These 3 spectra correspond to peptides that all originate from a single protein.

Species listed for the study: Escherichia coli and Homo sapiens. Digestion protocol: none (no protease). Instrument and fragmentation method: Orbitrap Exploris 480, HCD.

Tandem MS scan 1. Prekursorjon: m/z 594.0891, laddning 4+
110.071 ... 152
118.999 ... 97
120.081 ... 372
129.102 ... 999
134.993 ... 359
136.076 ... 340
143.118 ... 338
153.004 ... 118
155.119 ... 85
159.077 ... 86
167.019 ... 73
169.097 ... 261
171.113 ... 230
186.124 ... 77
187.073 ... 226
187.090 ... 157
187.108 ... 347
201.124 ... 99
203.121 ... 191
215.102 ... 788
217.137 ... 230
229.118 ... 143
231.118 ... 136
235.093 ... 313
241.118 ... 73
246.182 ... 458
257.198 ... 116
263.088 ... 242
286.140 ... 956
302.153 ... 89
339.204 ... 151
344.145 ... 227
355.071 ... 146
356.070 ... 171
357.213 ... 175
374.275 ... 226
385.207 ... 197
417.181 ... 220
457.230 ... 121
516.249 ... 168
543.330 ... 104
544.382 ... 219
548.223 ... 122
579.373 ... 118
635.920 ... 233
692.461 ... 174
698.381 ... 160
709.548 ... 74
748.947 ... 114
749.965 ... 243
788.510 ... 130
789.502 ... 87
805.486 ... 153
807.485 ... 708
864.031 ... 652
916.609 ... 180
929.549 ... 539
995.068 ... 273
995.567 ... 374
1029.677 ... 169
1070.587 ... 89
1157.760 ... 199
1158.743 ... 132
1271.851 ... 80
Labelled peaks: int(AV-CO) at 143.118, int(DA-CO) at 159.077, int(AV) at 171.113, int(DA) at 187.073, a2 at 187.108, int(LD-CO) at 201.124, int(VM-CO) at 203.121, b2 at 215.102, int(LD) at 229.118, int(VM) at 231.118, int(MM-CO) at 235.093, y2 at 246.182, int(KK) at 257.198, int(MM) at 263.088, b3 at 286.140, int(AVM) at 302.153, int(LDD) at 344.145, a4 at 357.213, y3 at 374.275, b4 at 385.207, int(DAVM) at 417.181, int(LDDL) at 457.230, b5 at 516.249, y5 at 544.382, y10(2+) at 579.373, y11(2+) at 635.920, y12(2+) at 692.461, y13(2+) at 749.965, y7 at 788.510, y14(2+) at 807.485, y15(2+) at 864.031, y8 at 916.609, y16(2+) at 929.549, y17(2+) at 995.068, y17(2+) M+1 at 995.567, y9 at 1029.677, y10 at 1157.760
Ranking:
1. VDAVMMLDDLLQLKMIGIKKV (confidence 99%)

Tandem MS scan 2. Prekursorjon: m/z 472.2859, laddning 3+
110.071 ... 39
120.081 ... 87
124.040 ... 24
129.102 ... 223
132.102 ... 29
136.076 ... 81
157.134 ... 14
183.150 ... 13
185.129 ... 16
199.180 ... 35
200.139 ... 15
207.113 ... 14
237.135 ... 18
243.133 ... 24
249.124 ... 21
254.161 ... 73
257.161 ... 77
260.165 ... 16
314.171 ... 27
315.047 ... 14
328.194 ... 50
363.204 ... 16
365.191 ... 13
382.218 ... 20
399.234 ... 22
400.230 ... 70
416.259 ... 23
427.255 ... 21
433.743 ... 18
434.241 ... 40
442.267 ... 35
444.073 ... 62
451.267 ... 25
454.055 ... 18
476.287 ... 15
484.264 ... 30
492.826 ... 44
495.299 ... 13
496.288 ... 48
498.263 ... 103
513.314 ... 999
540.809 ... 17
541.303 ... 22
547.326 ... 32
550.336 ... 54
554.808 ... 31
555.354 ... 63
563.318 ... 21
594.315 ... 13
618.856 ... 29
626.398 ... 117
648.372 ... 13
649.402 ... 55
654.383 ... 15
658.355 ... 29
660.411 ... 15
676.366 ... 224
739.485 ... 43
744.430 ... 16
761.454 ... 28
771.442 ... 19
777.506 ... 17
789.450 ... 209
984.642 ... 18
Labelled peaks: y1 at 132.102, imm. Y at 136.076, int(AL-CO) at 157.134, int(AL) at 185.129, int(AK) at 200.139, a2 at 207.113, y2-NH3 at 243.133, int(PR) at 254.161, y4(2+) at 257.161, int(ALE) at 314.171, b3 at 363.204, int(PRQ) at 382.218, y3-NH3 at 399.234, y3 at 416.259, int(ALEI) at 427.255, b4 at 434.241, int(KALE) at 442.267, y4-NH3 at 496.288, y4 at 513.314, b5 at 547.326, y5 at 626.398, a6 at 648.372, b6-H2O at 658.355, b6 at 676.366, y6 at 739.485, a7 at 761.454, b7-H2O at 771.442, b7 at 789.450
Ranking:
1. YAKALEIIPRQL (confidence 99%)

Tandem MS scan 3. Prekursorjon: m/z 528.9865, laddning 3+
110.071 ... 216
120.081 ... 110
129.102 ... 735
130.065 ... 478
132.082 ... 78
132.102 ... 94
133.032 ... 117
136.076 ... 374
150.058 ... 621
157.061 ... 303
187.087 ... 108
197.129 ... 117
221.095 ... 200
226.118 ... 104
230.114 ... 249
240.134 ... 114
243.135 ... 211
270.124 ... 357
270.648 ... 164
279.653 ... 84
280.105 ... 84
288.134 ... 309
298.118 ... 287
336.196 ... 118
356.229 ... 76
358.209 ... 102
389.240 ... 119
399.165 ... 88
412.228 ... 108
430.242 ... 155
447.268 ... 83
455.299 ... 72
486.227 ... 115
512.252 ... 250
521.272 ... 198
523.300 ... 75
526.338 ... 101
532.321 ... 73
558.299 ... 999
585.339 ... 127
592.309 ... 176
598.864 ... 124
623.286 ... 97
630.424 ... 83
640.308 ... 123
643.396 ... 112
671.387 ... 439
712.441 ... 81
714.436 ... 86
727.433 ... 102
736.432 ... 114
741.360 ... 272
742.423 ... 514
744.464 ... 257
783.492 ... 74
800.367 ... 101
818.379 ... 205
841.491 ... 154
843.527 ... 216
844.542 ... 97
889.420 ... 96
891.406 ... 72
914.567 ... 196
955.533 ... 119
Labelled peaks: y1 at 132.102, y2-H2O at 243.135, b5-H2O(2+) at 270.648, b5(2+) at 279.653, b6(2+) at 336.196, int(NKI) at 356.229, y3 at 389.240, b4-H2O at 412.228, b4 at 430.242, int(VNKI) at 455.299, b5 at 558.299, b11(2+) at 598.864, y5 at 630.424, b6 at 671.387, b13(2+) at 727.433, b7 at 742.423, y6 at 744.464, b8 at 841.491, y7 at 843.527, y8 at 914.567, b9 at 955.533
Ranking:
1. RTATQLAVNKIKEI (confidence 99%)

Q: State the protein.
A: T-complex protein 1 subunit eta (CCT7, Q99832, Homo sapiens).

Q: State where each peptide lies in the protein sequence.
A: RTATQLAVNKIKEI (126-139), VDAVMMLDDLLQLKMIGIKKV (180-200), YAKALEIIPRQL (438-449).

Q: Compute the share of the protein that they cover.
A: Sequence coverage: 47/543 residues, 9%.